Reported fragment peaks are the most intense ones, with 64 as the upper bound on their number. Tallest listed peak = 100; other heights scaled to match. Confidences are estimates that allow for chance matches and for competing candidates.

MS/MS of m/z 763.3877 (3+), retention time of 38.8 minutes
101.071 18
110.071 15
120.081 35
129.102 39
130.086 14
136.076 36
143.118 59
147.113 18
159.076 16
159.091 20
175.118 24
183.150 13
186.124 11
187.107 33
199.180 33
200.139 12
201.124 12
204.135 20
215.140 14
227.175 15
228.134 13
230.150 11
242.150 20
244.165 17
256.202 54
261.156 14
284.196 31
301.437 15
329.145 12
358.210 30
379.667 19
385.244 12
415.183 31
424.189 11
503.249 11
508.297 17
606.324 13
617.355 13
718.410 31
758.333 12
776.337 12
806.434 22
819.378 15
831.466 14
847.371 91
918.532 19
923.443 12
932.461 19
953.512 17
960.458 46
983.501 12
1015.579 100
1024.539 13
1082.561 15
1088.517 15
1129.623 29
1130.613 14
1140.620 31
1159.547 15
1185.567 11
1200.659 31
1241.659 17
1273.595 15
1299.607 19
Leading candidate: C[Carbamidomethyl]RD[Carbamidomethyl]ISSALQANPSLTELSLR
Assignment confidence: very low
Not ruled out: [Carbamidomethyl]-C[Carbamidomethyl]RDISSALQANPSLTELSLR [very low]
Positional isomers that this scan does not fully resolve.
Observed mass: 2287.141 Da
Fragment annotation, assuming the first: 175.118 -> y1; 617.355 -> y5; 718.410 -> y6; 918.532 -> y8; 1015.579 -> y9; 508.297 -> y9++; 1129.623 -> y10; 1200.659 -> y11; 159.076 -> b2++; 776.337 -> b6; 847.371 -> b7; 424.189 -> b7++; 960.458 -> b8; 1088.517 -> b9; 1159.547 -> b10; 1273.595 -> b11; 358.210 -> y3-NH3; 758.333 -> b6-H2O; 379.667 -> b6-H2O++; 415.183 -> b7-H2O++; 819.378 -> a7; 932.461 -> a8; 101.071 -> immonium Q

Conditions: The sample comes from Equus caballus. Recorded for this sample: material: embryo (conceptus). Proteins were cut into peptides with trypsin. Acquisition: HCD on Q Exactive HF.